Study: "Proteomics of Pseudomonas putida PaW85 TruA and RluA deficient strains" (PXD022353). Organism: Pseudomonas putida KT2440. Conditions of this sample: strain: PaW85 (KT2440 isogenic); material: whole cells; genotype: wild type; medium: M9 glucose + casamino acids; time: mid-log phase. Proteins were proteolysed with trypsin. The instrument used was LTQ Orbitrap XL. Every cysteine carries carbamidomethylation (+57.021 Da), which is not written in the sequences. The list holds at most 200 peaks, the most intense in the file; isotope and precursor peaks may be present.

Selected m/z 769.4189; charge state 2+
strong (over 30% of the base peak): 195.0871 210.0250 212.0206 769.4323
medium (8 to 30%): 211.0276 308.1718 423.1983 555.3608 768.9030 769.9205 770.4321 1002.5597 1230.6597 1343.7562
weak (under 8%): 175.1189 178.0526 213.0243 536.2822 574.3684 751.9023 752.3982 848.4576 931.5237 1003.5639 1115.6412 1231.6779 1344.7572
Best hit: GHLDIALEDGTIKR
Reliability: 50%
Next best: GHLDIALEDGTLKR (prob. 50%)
Observed mass: 1536.823 Da
Fragment matches under the best match: y(1) +R = 175.1189 | y(5) = 574.3684 | y(8) +LED = 931.5237 | y(9) +A = 1002.5597 | y(10) +I = 1115.6412 | y(11) +D = 1230.6597 | y(12) +L = 1343.7562 | b(2) +GH = 195.0871 | b(3) +L = 308.1718 | b(4) +D = 423.1983 | b(5) +I = 536.2822 | y(9) 13C = 1003.5639 | y(12) 13C = 1344.7572